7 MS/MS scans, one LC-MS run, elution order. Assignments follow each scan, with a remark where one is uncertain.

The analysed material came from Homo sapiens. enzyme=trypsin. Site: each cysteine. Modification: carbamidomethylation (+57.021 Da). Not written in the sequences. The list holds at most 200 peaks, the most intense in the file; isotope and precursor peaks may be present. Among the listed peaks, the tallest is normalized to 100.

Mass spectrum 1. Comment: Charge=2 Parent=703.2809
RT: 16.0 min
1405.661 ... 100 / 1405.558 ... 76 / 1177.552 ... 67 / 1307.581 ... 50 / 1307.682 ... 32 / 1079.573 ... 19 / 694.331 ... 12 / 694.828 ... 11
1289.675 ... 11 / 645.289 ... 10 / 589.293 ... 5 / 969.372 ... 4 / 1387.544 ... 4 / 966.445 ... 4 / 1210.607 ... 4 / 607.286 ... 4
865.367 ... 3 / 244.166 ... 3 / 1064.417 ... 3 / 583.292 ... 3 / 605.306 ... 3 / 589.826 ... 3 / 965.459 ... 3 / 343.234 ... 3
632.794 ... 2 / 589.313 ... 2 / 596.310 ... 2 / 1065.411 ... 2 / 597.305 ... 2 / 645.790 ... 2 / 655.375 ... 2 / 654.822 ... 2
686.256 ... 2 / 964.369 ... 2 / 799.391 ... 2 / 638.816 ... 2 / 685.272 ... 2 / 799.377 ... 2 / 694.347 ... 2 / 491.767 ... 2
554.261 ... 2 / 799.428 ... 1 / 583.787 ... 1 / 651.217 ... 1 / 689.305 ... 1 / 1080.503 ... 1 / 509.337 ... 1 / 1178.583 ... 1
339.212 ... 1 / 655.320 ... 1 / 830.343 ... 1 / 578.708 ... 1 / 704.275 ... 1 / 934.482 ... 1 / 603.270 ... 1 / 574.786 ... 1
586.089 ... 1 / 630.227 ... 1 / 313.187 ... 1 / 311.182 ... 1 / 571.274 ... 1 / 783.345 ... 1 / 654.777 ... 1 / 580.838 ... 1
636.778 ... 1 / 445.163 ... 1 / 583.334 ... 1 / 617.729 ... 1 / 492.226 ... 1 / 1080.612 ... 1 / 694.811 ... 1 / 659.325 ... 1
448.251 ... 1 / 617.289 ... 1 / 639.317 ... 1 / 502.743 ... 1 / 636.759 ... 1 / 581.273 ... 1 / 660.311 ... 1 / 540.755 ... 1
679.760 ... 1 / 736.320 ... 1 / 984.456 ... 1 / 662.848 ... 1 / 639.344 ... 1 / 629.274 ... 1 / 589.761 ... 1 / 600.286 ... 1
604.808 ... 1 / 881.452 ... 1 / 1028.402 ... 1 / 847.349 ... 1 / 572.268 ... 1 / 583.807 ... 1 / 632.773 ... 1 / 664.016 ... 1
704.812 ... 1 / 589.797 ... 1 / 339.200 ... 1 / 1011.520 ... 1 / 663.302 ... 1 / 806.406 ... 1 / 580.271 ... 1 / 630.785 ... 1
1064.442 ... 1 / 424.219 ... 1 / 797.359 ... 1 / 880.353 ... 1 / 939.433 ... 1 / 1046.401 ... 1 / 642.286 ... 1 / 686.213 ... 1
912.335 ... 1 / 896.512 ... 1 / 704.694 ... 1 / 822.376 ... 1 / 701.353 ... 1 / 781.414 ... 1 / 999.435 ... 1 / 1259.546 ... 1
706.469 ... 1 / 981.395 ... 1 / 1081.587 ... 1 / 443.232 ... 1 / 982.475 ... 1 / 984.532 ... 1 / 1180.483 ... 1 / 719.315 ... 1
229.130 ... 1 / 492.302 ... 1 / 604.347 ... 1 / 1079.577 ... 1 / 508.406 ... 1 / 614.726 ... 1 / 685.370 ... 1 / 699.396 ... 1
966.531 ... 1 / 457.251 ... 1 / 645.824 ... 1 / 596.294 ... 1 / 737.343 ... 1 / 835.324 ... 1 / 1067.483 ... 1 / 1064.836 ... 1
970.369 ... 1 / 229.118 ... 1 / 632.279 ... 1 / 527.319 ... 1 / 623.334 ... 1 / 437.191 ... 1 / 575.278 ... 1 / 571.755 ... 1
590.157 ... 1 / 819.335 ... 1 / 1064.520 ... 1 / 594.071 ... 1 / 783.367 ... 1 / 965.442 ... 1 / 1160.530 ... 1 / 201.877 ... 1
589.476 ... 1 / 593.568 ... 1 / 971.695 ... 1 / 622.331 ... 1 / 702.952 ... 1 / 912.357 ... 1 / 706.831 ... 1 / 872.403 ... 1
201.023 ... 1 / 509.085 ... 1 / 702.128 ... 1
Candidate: RIS(+79.97)GPECT(+79.97)TPK
Posterior probability: 45%
Other contenders: RIS(+79.97)GPECTT(+79.97)PK, 40%; other, 15%
The site of the modification is ambiguous.
Matched peaks (first sequence):
244.166: y2
339.212: b3-H3PO4
437.191: b3
622.331: b6-H3PO4
630.227: b10 2+
686.256: y5
880.353: b7
912.357: y7
969.372: y8
970.369: y8 13C
1064.417: b9-H3PO4
1405.558: p

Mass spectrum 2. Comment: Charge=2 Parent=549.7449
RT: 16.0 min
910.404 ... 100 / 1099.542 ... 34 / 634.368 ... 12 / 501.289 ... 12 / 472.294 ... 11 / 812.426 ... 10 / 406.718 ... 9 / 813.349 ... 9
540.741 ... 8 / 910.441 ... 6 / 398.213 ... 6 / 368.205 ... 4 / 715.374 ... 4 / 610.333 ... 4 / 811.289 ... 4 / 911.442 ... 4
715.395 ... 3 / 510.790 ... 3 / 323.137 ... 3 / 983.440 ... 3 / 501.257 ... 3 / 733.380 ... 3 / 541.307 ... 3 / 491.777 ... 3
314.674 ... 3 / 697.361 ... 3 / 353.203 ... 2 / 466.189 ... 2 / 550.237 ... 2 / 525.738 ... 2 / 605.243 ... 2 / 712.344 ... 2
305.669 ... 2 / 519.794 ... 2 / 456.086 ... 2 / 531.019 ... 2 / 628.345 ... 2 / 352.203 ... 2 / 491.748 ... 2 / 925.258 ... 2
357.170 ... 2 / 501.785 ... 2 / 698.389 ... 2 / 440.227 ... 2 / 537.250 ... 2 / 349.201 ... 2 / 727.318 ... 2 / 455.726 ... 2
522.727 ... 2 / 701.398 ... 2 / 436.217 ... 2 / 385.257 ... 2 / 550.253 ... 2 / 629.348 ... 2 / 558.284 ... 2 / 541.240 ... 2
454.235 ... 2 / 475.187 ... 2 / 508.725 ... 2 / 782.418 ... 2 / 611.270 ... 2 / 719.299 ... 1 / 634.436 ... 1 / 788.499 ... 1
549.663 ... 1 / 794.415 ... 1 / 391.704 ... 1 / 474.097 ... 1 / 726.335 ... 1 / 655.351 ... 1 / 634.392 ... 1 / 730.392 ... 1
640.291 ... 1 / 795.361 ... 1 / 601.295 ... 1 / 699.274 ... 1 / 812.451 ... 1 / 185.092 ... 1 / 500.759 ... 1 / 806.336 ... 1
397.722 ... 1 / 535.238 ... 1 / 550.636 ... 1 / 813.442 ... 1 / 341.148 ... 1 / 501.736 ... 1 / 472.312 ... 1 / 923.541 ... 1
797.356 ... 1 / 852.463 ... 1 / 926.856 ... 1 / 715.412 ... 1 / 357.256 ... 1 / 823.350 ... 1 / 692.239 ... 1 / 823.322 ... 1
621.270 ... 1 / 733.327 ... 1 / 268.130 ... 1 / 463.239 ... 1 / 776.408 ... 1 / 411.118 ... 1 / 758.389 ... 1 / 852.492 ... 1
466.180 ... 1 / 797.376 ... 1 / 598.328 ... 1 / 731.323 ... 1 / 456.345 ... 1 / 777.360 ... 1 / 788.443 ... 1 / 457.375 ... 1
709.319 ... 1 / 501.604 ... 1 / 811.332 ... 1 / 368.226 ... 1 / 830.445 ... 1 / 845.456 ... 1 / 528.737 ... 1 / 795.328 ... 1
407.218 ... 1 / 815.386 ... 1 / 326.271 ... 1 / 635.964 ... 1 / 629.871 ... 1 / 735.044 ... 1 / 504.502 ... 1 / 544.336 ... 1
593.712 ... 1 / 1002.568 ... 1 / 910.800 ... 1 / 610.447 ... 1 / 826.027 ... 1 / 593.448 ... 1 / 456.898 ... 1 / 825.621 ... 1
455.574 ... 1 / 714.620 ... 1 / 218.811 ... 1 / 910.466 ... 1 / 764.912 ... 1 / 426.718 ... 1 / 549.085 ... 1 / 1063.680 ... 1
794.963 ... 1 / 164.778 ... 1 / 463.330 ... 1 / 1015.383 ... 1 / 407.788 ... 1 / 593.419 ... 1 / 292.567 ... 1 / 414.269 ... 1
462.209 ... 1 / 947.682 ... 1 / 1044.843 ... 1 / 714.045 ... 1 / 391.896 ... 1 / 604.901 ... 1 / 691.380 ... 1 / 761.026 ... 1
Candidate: STPSSS(+79.97)PSLR
Posterior probability: 85%
Other contenders: STPSS(+79.97)SPSLR, 5%
The site of the modification is ambiguous.
Matched peaks (first sequence):
185.092: PS internal
268.130: b3-H2O
314.674: y6-H3PO4 2+
406.718: y8-H3PO4 2+
407.218: y8-H3PO4 2+ 13C
472.294: y4
500.759: p-H3PO4 2+
540.741: p-H2O 2+
541.240: p-H2O 2+ 13C
541.307: y5-H3PO4
621.270: y5-H2O
628.345: y6-H3PO4
629.348: y6-H3PO4 13C
715.374: y7-H3PO4
795.328: y7-H2O
811.289: b8
812.426: y8-H3PO4
813.349: y7
910.404: y8

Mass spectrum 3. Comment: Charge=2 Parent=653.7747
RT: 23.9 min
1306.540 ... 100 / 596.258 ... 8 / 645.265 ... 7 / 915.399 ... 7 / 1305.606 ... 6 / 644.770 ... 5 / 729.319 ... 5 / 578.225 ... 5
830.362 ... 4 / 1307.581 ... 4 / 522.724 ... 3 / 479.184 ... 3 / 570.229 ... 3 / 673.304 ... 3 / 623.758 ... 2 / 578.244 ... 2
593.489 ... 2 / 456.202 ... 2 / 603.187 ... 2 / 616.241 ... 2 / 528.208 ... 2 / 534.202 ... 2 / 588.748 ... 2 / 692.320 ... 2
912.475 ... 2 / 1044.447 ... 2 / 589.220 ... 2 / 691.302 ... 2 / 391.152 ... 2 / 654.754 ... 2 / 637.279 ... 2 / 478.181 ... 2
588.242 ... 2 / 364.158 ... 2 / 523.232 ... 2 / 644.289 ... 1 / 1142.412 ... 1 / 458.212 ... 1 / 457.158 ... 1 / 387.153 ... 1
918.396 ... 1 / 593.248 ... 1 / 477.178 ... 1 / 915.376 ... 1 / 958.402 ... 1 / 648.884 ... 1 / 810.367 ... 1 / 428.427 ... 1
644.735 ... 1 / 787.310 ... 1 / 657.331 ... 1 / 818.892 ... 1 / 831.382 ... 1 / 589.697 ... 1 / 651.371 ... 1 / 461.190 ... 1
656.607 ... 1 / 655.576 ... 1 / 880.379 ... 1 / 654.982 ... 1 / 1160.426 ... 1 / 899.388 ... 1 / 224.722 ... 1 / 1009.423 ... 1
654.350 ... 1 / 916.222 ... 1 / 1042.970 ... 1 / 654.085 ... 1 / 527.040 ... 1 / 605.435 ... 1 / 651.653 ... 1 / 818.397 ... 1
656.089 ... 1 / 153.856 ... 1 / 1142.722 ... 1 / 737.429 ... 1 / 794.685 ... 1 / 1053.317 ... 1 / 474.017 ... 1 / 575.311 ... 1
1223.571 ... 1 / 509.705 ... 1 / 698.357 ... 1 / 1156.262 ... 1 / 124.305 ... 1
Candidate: DFESHITSY(+79.97)K
Posterior probability: 98%
Other contenders: none in contention
Matched peaks:
364.158: a3
458.212: y7 2+
477.178: y3
479.184: b4
522.724: y8 2+
578.225: y4
588.242: a5
596.258: y9 2+
616.241: b5
644.770: p-H2O 2+
645.265: p-NH3 2+
673.304: y5-H2O
691.302: y5
729.319: b6
810.367: y6-H2O
830.362: b7
899.388: b8-H2O
915.399: y7
1044.447: y8
1142.412: b9-H2O
1160.426: b9
1306.540: p

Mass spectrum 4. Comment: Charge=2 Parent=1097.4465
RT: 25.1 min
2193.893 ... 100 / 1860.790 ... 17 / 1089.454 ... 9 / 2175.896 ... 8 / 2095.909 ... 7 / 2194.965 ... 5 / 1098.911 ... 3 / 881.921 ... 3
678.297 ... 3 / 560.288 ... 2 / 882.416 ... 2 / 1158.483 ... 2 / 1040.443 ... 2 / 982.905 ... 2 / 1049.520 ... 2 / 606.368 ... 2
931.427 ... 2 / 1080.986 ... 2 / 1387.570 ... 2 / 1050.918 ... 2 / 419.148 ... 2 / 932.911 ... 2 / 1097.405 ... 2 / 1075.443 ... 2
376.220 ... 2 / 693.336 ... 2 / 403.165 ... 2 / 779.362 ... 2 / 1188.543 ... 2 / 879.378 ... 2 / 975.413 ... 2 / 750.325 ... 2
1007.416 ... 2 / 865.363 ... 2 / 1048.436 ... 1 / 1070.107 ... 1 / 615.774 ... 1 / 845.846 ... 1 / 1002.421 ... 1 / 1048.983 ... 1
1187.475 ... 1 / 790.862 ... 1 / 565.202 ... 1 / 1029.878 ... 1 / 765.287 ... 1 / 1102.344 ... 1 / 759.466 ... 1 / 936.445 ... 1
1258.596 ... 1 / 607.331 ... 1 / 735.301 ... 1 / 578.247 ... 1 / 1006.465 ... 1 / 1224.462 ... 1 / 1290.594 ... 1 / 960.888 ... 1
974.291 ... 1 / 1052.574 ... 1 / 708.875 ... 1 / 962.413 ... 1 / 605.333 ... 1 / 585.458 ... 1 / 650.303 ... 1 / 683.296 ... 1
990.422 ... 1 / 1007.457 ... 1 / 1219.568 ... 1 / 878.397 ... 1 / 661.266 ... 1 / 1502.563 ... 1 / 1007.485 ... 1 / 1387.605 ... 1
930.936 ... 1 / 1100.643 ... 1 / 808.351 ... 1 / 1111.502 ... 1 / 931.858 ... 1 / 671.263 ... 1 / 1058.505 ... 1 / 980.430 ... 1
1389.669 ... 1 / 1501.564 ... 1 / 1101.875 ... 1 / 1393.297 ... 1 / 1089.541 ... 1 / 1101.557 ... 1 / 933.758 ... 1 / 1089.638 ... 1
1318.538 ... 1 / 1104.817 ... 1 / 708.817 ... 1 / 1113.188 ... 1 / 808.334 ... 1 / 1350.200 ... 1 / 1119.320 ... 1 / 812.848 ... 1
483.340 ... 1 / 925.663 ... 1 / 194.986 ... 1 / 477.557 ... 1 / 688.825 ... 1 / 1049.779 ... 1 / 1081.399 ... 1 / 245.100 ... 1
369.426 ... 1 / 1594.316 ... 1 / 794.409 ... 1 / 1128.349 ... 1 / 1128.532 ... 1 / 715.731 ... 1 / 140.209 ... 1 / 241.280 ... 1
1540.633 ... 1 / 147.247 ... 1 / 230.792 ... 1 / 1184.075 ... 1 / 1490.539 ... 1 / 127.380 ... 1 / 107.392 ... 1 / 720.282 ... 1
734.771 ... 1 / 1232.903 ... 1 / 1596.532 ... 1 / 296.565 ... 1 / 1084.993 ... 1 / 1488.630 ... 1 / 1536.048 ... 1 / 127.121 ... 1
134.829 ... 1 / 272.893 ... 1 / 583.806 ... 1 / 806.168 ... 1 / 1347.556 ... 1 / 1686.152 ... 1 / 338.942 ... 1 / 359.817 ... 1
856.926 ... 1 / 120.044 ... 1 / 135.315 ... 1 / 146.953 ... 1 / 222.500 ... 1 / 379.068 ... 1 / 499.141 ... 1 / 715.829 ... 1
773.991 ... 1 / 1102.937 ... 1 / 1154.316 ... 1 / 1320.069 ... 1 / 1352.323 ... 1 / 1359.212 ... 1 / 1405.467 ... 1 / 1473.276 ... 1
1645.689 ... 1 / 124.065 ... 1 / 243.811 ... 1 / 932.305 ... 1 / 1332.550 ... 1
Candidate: ICEQFEAET(+79.97)PTDSETTQK
Posterior probability: 85%
Other contenders: other, 15%
Matched peaks:
376.220: y3
403.165: b3
661.266: b5-NH3
678.297: b5
693.336: y6
960.888: y16 2+
1006.465: y9
1007.416: b8
1187.475: y10
1387.570: y12
1501.564: b12
1502.563: b12 13C
1645.689: y14-H2O
2193.893: p

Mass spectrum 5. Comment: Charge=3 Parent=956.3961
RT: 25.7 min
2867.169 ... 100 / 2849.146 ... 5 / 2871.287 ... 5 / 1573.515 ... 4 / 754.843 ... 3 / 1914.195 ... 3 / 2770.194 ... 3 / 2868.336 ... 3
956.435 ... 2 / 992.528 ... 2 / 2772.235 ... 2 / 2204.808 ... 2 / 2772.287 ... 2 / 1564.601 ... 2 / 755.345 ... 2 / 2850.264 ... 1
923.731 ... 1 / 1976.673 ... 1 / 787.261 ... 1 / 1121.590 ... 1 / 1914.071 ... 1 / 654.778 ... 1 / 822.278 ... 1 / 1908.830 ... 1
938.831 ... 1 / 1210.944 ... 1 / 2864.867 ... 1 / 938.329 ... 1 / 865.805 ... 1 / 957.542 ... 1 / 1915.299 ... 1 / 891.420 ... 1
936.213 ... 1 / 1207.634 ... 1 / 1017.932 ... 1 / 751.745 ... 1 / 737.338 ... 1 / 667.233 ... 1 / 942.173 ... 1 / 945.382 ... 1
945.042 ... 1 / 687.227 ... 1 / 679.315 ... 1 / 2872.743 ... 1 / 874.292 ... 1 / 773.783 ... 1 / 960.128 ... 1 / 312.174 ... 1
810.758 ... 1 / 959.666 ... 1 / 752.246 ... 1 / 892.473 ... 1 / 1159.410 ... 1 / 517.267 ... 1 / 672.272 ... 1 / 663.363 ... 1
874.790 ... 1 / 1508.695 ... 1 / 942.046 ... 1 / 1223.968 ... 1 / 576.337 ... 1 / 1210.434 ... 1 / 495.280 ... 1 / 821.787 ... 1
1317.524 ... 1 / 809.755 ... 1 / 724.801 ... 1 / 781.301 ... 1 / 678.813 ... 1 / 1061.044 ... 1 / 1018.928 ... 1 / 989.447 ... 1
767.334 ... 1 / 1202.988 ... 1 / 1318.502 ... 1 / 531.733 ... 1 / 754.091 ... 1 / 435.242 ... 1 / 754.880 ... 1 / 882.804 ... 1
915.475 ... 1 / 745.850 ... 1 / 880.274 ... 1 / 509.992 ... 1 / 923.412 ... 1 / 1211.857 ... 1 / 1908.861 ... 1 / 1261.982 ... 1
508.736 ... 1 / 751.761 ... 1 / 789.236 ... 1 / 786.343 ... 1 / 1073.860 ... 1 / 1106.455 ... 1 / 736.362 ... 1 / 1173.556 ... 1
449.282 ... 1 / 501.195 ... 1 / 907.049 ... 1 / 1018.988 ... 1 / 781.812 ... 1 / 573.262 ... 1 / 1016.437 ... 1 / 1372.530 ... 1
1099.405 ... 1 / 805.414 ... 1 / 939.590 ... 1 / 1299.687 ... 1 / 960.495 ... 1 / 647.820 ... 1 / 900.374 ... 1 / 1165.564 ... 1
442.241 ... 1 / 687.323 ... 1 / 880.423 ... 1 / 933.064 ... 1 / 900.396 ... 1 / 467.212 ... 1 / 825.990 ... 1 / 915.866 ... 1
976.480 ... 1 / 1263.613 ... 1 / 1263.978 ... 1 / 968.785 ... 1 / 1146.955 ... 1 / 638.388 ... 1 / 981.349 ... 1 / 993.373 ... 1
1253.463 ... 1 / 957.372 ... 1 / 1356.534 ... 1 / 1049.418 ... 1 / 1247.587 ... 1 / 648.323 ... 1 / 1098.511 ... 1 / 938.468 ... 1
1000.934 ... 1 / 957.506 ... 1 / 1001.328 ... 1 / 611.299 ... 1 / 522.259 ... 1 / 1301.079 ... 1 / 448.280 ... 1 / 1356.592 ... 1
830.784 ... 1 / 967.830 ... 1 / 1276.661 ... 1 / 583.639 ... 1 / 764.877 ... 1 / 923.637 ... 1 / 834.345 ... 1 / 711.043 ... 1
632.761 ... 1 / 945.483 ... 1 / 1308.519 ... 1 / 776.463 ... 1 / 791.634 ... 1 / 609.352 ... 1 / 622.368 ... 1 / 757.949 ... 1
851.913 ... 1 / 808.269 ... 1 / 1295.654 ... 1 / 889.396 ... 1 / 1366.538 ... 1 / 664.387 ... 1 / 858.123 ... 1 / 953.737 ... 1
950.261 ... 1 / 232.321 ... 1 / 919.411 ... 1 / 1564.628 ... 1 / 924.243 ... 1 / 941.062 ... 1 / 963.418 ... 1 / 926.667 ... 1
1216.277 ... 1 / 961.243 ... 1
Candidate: GLRDS(+79.97)HSS(+79.97)EEDEASSQTDLSQTISK
Posterior probability: 20%
Other contenders: GLRDS(+79.97)HS(+79.97)SEEDEASSQTDLSQTISK, 20%; GLRDSHS(+79.97)S(+79.97)EEDEASSQTDLSQTISK, 15%; other, 45%
The site of the modification is ambiguous.
Matched peaks (first sequence):
442.241: b4
448.280: y4
576.337: y5
647.820: y12 2+
648.323: y12 2+ 13C
663.363: y6
687.227: b11 2+
751.745: b12 2+
752.246: b12 2+ 13C
776.463: y7
787.261: b13 2+
821.787: b14-H2O 2+
822.278: b14-NH3 2+
830.784: b14 2+
874.292: b15 2+
874.790: b15 2+ 13C
923.731: p-H3PO4 3+
938.329: b16 2+
938.831: b16 2+ 13C
992.528: y9
1017.932: y18 2+
1207.634: y11
1210.434: b21 2+
1210.944: b21 2+ 13C
1261.982: y22-H2O 2+
1308.519: b23-H2O 2+
1317.524: b23 2+
1356.592: y24-H3PO4 2+
1573.515: b13
1976.673: b17
2204.808: b19
2867.169: p

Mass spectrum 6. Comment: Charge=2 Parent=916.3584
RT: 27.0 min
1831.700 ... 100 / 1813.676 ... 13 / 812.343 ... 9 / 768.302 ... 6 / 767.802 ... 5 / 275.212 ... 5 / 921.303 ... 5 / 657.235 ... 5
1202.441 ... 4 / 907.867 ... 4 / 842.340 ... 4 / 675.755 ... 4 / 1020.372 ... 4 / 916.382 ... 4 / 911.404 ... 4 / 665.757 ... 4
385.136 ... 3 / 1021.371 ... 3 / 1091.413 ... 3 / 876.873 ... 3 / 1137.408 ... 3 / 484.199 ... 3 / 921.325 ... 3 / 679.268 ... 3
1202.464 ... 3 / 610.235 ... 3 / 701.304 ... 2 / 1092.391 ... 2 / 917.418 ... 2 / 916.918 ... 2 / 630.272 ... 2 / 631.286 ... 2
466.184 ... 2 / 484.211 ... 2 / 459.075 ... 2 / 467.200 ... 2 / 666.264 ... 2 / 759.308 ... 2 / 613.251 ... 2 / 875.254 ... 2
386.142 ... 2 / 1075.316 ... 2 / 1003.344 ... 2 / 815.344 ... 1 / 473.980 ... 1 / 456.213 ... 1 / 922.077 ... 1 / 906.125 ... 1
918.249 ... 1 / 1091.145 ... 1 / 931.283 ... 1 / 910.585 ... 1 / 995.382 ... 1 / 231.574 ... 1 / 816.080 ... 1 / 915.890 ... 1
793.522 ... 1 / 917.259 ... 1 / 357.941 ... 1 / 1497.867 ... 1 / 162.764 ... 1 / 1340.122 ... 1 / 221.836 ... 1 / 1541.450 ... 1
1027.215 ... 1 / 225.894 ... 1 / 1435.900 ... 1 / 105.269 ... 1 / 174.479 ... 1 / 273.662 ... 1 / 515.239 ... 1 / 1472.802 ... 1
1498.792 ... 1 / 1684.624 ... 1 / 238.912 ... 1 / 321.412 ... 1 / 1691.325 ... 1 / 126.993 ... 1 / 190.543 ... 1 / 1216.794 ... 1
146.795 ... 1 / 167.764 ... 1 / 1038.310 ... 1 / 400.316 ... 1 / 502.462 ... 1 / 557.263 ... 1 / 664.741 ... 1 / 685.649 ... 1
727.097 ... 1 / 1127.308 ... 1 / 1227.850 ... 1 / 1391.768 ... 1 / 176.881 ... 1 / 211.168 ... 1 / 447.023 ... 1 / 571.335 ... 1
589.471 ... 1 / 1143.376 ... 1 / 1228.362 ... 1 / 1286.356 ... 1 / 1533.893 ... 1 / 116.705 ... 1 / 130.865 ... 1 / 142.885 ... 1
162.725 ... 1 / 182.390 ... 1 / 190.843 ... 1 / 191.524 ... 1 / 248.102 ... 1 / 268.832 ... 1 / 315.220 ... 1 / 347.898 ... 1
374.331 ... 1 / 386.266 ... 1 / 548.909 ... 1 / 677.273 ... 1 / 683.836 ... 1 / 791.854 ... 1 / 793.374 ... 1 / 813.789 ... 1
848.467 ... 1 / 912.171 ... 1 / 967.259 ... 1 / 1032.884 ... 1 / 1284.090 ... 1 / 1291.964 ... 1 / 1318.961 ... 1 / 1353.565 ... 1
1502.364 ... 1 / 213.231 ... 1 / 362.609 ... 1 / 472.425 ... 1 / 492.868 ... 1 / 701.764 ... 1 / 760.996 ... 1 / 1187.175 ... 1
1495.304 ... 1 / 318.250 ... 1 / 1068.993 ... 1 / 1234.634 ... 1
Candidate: (-17.03)-QADSVEQAVY(+79.97)Y(+79.97)CKK
Posterior probability: 99%
Other contenders: none in contention
Matched peaks:
275.212: y2
385.136: b4
386.142: b4 13C
456.213: a5
466.184: b5-H2O
484.199: b5
610.235: y8 2+
613.251: b6
665.757: y9-H2O 2+
666.264: y9-H2O 2+ 13C
759.308: y11-NH3 2+
767.802: y11 2+
768.302: y11 2+ 13C
812.343: b8
911.404: b9
921.303: y5
1003.344: y6-NH3
1020.372: y6
1021.371: y6 13C
1091.413: y7
1137.408: b10-NH3
1202.441: y8-NH3
1831.700: p

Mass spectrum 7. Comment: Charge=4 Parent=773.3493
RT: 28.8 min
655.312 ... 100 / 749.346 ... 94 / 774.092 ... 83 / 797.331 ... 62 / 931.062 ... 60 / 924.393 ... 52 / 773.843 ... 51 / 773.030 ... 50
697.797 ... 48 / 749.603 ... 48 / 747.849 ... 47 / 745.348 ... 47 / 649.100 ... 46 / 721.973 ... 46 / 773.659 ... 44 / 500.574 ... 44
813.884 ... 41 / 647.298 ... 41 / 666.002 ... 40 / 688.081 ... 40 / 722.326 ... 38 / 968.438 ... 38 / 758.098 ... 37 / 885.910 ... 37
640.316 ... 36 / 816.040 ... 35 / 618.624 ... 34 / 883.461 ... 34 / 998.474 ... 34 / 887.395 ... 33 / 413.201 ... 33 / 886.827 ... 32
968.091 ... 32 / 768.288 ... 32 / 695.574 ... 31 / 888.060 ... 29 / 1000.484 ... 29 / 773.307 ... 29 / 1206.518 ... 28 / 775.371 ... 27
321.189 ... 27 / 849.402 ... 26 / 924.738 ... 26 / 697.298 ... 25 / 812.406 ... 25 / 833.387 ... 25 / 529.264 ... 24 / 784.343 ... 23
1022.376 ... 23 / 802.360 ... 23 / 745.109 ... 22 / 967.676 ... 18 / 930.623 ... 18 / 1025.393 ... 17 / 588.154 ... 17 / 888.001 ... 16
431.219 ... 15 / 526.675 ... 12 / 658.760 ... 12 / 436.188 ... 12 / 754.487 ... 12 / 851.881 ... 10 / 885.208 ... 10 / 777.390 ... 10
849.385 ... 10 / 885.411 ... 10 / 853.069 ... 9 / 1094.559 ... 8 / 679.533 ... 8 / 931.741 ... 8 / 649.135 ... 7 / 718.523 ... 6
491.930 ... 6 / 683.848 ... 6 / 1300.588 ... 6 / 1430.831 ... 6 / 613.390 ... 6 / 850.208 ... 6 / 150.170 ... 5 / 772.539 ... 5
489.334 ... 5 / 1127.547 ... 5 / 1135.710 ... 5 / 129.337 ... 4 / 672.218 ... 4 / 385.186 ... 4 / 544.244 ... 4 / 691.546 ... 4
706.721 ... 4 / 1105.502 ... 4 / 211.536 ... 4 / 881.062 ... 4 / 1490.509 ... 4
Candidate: STLESEKPGS(+79.97)PEAAETSPPSNIIDHCEK
Posterior probability: 55%
Other contenders: S(+79.97)TLESEKPGSPEAAETSPPSNIIDHCEK, 20%; ST(+79.97)LESEKPGSPEAAETSPPSNIIDHCEK, 10%; STLES(+79.97)EKPGSPEAAETSPPSNIIDHCEK, 5%
The site of the modification is ambiguous.
Matched peaks (first sequence):
413.201: b4-H2O
431.219: b4
436.188: y3
647.298: b6
655.312: y11 2+
697.298: b13 2+
749.346: y13 2+
775.371: b7
784.343: y6-NH3
797.331: b15 2+
813.884: y14 2+
849.402: y15 2+
887.395: y24 3+
968.091: y26 3+
998.474: b10-H3PO4